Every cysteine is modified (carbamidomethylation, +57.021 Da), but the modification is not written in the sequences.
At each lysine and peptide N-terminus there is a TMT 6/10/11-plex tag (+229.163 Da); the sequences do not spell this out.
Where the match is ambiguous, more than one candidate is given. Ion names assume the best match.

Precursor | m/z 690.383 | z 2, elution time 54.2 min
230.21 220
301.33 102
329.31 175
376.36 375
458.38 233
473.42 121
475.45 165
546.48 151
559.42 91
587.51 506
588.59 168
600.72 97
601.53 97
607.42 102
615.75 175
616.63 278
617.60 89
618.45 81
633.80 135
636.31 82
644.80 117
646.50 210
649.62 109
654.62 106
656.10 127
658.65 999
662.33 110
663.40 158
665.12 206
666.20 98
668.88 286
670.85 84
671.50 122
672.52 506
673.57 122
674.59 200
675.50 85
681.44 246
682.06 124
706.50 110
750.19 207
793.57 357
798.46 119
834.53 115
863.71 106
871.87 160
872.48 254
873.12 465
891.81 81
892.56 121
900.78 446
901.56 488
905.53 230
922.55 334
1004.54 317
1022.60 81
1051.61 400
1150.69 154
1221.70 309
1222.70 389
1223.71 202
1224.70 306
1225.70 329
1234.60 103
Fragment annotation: 587.51 b3, 1051.61 y7, 376.36 y1, 793.57 y5, 922.55 y6, 1004.54 b7, 681.44 prec-H2O²⁺, 458.38 b2, 905.53 b6, 329.31 b1, 588.59 b3+i, 475.45 y2, 546.48 y3, 834.53 b5, 706.50 y4, 301.33 a1, 559.42 a3
Top candidate: VEESCAVK
Confidence: 99%
Alternatives: none
Mods: only the fixed ones | Monoisotopic mass: 1378.7532 Da | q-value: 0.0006 | Organism: Mus musculus | Precursor neutral mass: 1378.751 Da | Order not fixed by the main ion series: none

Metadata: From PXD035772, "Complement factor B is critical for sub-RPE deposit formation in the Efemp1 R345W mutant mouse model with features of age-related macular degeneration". Sample species: Mus musculus. Cleavage enzyme: trypsin. Tandem mass spectra were obtained on Orbitrap Fusion Lumos by means of CID fragmentation. Low-resolution MS/MS; allow 0.5 m/z on fragment masses.